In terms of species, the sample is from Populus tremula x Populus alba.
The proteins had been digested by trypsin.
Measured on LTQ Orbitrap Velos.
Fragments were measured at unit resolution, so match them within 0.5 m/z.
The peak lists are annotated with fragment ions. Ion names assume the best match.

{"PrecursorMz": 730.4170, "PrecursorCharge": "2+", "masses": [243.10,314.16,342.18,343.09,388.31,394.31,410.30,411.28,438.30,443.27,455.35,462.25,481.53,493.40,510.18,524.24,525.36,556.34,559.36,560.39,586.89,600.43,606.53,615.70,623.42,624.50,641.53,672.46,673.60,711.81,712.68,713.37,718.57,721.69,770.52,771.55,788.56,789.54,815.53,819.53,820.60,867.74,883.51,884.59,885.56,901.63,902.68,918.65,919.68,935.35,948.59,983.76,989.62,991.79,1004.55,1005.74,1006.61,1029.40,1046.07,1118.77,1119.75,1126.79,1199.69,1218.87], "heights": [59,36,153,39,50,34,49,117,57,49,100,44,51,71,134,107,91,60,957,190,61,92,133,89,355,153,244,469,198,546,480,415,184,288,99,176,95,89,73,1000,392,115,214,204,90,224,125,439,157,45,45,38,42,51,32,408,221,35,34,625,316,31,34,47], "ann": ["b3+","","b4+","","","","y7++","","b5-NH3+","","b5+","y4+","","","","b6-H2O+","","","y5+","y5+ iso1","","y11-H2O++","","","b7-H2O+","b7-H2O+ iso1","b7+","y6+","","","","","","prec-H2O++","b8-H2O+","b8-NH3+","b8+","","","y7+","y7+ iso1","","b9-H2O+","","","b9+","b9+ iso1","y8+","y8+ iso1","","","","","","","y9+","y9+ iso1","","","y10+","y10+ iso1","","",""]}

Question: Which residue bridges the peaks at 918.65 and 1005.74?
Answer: Peak-to-peak difference 87.09; matches serine (S), residue mass 87.03.

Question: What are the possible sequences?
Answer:
1. NAGVLSVFLPTSVR, probability 99%

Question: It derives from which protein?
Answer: Uncharacterized protein (POPTR_006G060600v4, A0ACC0SSJ8, Populus trichocarpa), residues 216 to 229 (other genes whose proteins hold it: 1).

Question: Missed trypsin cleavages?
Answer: Missed cleavages: none.

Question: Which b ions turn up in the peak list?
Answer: b3, b4, b5, b7, b8 and b9.